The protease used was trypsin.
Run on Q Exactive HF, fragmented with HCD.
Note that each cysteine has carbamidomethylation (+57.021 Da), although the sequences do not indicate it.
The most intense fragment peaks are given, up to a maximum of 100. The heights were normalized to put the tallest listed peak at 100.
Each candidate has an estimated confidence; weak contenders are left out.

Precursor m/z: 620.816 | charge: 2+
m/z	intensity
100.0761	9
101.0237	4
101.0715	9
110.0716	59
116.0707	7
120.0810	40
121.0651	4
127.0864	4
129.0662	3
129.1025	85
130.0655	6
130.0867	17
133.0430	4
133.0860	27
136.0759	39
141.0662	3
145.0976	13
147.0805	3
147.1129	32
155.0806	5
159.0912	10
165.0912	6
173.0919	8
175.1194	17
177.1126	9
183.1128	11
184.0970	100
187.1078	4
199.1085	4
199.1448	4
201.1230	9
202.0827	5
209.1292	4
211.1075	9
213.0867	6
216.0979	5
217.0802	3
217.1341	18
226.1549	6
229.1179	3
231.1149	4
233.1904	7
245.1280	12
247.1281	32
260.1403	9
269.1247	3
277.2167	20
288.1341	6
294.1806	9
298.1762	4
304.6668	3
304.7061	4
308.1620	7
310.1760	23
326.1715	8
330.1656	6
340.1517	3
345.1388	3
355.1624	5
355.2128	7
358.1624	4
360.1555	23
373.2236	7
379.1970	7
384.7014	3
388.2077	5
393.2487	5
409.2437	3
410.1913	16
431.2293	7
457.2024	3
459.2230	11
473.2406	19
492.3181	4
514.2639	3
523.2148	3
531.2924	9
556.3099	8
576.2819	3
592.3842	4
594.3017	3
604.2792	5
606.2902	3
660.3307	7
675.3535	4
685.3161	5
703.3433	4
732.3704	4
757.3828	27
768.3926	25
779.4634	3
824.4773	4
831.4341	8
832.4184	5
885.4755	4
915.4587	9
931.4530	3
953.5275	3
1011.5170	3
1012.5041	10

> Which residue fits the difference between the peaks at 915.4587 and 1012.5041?
The residue matching the gap of 97.0454 is proline (P), residue mass 97.0528.

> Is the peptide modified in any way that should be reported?
Yes. Modification entry: succinylation on K1.

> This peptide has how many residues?
The peptide has 9 residues.

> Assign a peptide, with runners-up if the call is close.
K[+100.0160]PFPDFVYK (99%)

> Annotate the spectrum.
[(120.0810, "imm F"), (129.1025, "y1-H2O"), (130.0867, "y1-NH3"), (136.0759, "imm Y"), (147.1129, "y1"), (201.1230, "a1"), (298.1762, "a2"), (308.1620, "b2-H2O"), (310.1760, "y2"), (326.1715, "b2"), (360.1555, "internal FPD"), (384.7014, "y6(2+)"), (409.2437, "y3"), (459.2230, "internal PDFV"), (473.2406, "b3"), (556.3099, "y4"), (604.2792, "internal PFPDF"), (685.3161, "b5"), (703.3433, "internal PFPDFV"), (768.3926, "y6"), (915.4587, "y7"), (931.4530, "b7"), (1012.5041, "y8")]

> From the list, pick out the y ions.
y1, y2, y3, y4, y6, y7 and y8.

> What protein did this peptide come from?
Dihydropyrimidinase-related protein 2 (Dpysl2, O08553), residues 472 to 480.

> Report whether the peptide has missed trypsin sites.
None.